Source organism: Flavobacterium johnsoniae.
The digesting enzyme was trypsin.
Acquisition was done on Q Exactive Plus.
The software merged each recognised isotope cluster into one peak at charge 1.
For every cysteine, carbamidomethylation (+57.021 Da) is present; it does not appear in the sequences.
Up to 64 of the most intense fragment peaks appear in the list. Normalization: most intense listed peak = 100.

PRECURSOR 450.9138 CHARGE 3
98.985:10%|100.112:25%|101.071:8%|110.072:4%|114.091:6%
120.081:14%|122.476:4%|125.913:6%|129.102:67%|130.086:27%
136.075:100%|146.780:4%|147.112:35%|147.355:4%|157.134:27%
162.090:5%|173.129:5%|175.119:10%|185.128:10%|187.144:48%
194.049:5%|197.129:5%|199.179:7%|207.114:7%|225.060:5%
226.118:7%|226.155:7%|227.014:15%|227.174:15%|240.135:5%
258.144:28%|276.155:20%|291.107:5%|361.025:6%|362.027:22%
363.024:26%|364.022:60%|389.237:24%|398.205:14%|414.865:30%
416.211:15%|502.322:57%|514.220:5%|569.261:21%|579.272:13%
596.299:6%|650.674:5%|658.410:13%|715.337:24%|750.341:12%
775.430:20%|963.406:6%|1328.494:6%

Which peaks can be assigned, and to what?
y1-H2O+ 129.102, y1-NH3+ 130.086, Imm-Y 136.075, y1+ 147.112, y2-H2O+ 258.144, y2+ 276.155, y3+ 389.237, b4-H2O+ 398.205, b4+ 416.211, y4+ 502.322, b5+ 579.272, y6+ 658.410, b7+ 750.341

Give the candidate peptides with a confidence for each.
KGETYNGVLLEK
Assignment confidence: 99%
Could also be: none in contention